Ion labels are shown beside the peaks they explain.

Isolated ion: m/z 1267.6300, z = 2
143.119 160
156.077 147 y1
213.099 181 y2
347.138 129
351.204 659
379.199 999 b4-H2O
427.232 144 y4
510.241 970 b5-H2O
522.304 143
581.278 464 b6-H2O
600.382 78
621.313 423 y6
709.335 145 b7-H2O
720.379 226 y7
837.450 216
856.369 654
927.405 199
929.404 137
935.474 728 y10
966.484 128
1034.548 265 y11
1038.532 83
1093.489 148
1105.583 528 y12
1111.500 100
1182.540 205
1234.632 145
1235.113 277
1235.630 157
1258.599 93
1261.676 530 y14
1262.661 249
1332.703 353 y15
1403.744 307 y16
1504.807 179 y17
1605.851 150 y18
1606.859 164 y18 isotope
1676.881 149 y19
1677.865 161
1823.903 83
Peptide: Q(deam)PGLMAQMATTAAGVAVGSAVGHTLGH
Assignment confidence: very likely, 95%
Molecular formula: C107H176N32O35S2
Calculated monoisotopic mass: 2533.2417 Da
Error: +1.5 ppm
Explained intensity: 63%
Protein match: Coiled-coil-helix-coiled-coil-helix domain-containing protein 2 (CHCHD2, Q9Y6H1)
Observed mass: 2533.245 Da
Order not shown by the fragments: Q1-M8, G14-V15, G18-A20, G22-H23, T24-L25

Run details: organism=Homo sapiens. Fragmentation: HCD.